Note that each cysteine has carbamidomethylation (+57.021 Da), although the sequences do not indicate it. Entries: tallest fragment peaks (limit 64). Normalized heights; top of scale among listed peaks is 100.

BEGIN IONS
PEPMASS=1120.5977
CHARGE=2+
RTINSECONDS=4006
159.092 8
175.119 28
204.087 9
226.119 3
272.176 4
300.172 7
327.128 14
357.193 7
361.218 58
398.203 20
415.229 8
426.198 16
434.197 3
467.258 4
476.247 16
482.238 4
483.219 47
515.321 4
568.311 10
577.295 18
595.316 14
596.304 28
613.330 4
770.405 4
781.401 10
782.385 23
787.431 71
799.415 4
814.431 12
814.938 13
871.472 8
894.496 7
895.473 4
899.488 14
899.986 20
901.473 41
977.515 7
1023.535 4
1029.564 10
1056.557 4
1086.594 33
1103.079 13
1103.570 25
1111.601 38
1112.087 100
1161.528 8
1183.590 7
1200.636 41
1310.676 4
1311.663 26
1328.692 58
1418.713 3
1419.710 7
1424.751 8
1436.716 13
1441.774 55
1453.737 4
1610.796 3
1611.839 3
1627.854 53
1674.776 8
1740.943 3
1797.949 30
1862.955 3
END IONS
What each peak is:
  175.119 y1 +R
  361.218 y3 +SV
  476.247 y4 +D
  577.295 y5 +T
  787.431 y7 +PL
  901.473 y8 +N
  1029.564 y9 +K
  1086.594 y10 +G
  1200.636 y11 +N
  1328.692 y12 +Q
  1441.774 y13 +I
  1627.854 y14 +W
  814.431 y14++
  1740.943 y15 +L
  1797.949 y16 +G
  899.488 y16++
  977.515 y18++ +GV
  1056.557 y20++ +GT
  613.330 b7
  799.415 b8 +W
  1453.737 b14
  770.405 y7-NH3
  1183.590 y11-NH3
  1310.676 y12-H2O
  1311.663 y12-NH3
  1424.751 y13-NH3
  327.128 b4-NH3
  426.198 b5-NH3
  482.238 b6-H2O
  483.219 b6-NH3
  595.316 b7-H2O
  596.304 b7-NH3
  781.401 b8-H2O
  782.385 b8-NH3
  894.496 b9-H2O
  895.473 b9-NH3
  1023.535 b10-NH3
  1436.716 b14-NH3
  1862.955 b18-NH3
  1111.601 p-H2O++
  1112.087 p-NH3++
  272.176 internal LW-CO
  300.172 internal LW
  357.193 internal GLW
  159.092 immonium W
  814.938 y14++ M+1
  899.986 y16++ M+1
Peptide call: QGTGVGLWIQNGKNPLTDSVR - 99%
Mods: none; Monoisotopic mass: 2239.1709 Da; Explained intensity: 88%; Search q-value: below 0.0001; Residues whose order the peaks leave open: G2-T3, G4-V5, P15-L16, S19-V20

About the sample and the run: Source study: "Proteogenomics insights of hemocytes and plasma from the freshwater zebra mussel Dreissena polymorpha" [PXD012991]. Material from Dreissena polymorpha was analysed. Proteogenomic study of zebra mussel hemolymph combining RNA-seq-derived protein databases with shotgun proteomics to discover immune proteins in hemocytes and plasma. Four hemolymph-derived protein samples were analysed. Proteolytic enzyme: trypsin. Tandem mass spectra were obtained on Q Exactive.